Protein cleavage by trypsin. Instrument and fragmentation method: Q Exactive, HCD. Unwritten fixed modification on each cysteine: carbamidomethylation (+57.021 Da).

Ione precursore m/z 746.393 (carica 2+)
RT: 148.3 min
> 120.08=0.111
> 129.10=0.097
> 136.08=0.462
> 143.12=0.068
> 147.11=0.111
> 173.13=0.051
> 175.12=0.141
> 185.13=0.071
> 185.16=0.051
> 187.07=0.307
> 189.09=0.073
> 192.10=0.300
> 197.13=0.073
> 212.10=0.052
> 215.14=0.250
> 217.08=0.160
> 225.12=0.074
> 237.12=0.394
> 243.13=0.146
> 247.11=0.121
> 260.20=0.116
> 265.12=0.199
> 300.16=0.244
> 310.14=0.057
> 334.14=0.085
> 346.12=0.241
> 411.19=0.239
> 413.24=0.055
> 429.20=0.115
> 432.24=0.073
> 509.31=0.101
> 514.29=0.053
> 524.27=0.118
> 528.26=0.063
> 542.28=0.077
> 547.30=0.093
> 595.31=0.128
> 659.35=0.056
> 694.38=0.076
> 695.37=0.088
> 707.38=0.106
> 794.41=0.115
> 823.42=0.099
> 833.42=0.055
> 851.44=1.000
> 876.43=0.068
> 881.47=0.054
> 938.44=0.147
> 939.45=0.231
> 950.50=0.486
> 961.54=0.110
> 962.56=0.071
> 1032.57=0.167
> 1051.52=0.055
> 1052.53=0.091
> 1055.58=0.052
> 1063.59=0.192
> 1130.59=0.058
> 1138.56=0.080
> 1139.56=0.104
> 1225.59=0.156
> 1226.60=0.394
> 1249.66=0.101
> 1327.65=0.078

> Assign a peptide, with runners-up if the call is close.
ELGELVGSYQQLR
P(correct): 99%

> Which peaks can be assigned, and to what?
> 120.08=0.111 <?>
> 129.10=0.097 <?>
> 136.08=0.462 <immonium Y>
> 143.12=0.068 <?>
> 147.11=0.111 <?>
> 173.13=0.051 <?>
> 175.12=0.141 <y1>
> 185.13=0.071 <?>
> 185.16=0.051 <?>
> 187.07=0.307 <int GE>
> 189.09=0.073 <?>
> 192.10=0.300 <?>
> 197.13=0.073 <?>
> 212.10=0.052 <?>
> 215.14=0.250 <a2>
> 217.08=0.160 <?>
> 225.12=0.074 <b2-H2O>
> 237.12=0.394 <?>
> 243.13=0.146 <b2>
> 247.11=0.121 <?>
> 260.20=0.116 <?>
> 265.12=0.199 <?>
> 300.16=0.244 <b3>
> 310.14=0.057 <?>
> 334.14=0.085 <?>
> 346.12=0.241 <?>
> 411.19=0.239 <b4-H2O>
> 413.24=0.055 <int LGEL>
> 429.20=0.115 <b4>
> 432.24=0.073 <?>
> 509.31=0.101 <?>
> 514.29=0.053 <a5>
> 524.27=0.118 <b5-H2O>
> 528.26=0.063 <?>
> 542.28=0.077 <b5>
> 547.30=0.093 <?>
> 595.31=0.128 <?>
> 659.35=0.056 <?>
> 694.38=0.076 <?>
> 695.37=0.088 <?>
> 707.38=0.106 <y5>
> 794.41=0.115 <y6>
> 823.42=0.099 <?>
> 833.42=0.055 <y7-H2O>
> 851.44=1.000 <y7>
> 876.43=0.068 <?>
> 881.47=0.054 <?>
> 938.44=0.147 <?>
> 939.45=0.231 <?>
> 950.50=0.486 <y8>
> 961.54=0.110 <?>
> 962.56=0.071 <?>
> 1032.57=0.167 <?>
> 1051.52=0.055 <?>
> 1052.53=0.091 <?>
> 1055.58=0.052 <?>
> 1063.59=0.192 <y9>
> 1130.59=0.058 <?>
> 1138.56=0.080 <?>
> 1139.56=0.104 <?>
> 1225.59=0.156 <?>
> 1226.60=0.394 <?>
> 1249.66=0.101 <y11>
> 1327.65=0.078 <?>
Likely also present: YTSSLDEVYGDLK/2 at m/z 745.36, with y1 at 147.11, y2 at 260.20, b2 at 265.12, y4 at 432.24, y5 at 595.31, y6 at 694.38, y7 at 823.42, y10 at 1138.56, y11 at 1225.59